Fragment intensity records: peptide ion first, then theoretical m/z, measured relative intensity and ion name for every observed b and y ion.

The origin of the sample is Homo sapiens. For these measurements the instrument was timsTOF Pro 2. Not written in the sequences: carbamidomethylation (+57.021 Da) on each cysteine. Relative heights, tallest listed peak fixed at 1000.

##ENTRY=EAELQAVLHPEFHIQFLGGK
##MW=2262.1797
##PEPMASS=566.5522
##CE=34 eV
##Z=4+
peak_mz rel_int Annotation
261.16 446 y3
261.16 1000 y5++
521.31 372 y5
523.79 331 y9++
636.84 901 y11++
649.37 165 y6
705.37 744 y12++
762.45 909 y7
807.92 488 b14++
899.51 438 y8
1046.58 554 y9
1272.67 83 y11

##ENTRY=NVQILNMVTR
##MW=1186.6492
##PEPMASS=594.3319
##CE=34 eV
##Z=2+
peak_mz rel_int Annotation
276.17 187 y2
342.18 363 b3
375.24 170 y3
455.26 173 b4
506.28 167 y4
620.32 841 y5
733.40 1000 y6
813.43 141 b7
846.49 294 y7
974.55 620 y8
1073.61 69 y9

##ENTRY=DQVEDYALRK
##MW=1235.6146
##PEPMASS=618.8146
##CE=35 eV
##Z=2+
peak_mz rel_int Annotation
244.09 1000 b2
416.30 561 y3
487.34 765 y4
587.23 112 b5
650.40 633 y5
765.43 541 y6
894.47 510 y7
993.54 816 y8
1090.52 357 b9

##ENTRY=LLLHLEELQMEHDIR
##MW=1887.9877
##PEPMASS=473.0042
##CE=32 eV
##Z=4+
peak_mz rel_int Annotation
288.20 1000 y2
403.23 404 y3
477.32 364 b4
481.29 384 b8++
540.29 305 y4
590.40 358 b5
669.33 523 y5
800.37 397 y6
848.49 371 b7
928.43 271 y7
1170.56 530 y9
1299.60 292 y10

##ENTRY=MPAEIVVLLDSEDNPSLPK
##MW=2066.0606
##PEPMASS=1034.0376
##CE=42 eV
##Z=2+
peak_mz rel_int Annotation
244.17 664 y2
357.25 533 y3
429.18 448 b4
444.28 336 y4
541.33 327 y5
542.26 280 b5
641.33 654 b6
655.38 262 y6
740.40 514 b7
853.49 570 b8
966.57 178 b9
986.48 505 y9
1101.51 1000 y10
1214.59 393 y11
1327.67 561 y12
1412.70 486 b13
1426.74 215 y13

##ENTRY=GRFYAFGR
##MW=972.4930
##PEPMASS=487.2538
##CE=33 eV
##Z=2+
peak_mz rel_int Annotation
214.13 500 b2
450.25 1000 y4
524.26 865 b4
595.30 500 b5
613.31 854 y5
742.37 323 b6
760.38 396 y6
799.39 354 b7

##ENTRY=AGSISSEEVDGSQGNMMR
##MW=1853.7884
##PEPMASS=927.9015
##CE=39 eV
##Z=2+
peak_mz rel_int Annotation
306.16 273 y2
329.18 1000 b4
416.21 438 b5
551.24 744 y4
608.26 157 y5
632.29 636 b7
736.32 397 y6
761.33 611 b8
823.35 678 y7
860.40 554 b9
880.38 760 y8
975.43 256 b10
995.40 488 y9
1094.47 165 y10
1119.48 355 b12
1223.51 165 y11
1352.56 74 y12
1439.59 174 y13
1526.62 157 y14

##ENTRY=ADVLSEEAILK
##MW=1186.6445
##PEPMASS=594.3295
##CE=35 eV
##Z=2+
peak_mz rel_int Annotation
260.20 236 y2
373.28 87 y3
399.22 69 b4
444.32 142 y4
573.36 327 y5
702.40 236 y6
789.44 1000 y7
902.52 313 y8
928.46 69 b9
1001.59 138 y9
1116.61 73 y10

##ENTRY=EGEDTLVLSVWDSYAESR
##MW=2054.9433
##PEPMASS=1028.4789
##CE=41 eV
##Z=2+
peak_mz rel_int Annotation
625.29 392 y5
645.27 433 b6
712.33 412 y6
744.34 866 b7
827.35 196 y7
1013.43 186 y8
1199.53 1000 y10
1312.62 680 y11

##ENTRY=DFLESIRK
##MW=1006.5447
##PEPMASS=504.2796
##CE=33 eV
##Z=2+
peak_mz rel_int Annotation
263.10 807 b2
376.19 734 b3
416.30 679 y3
503.33 981 y4
632.37 1000 y5
745.46 578 y6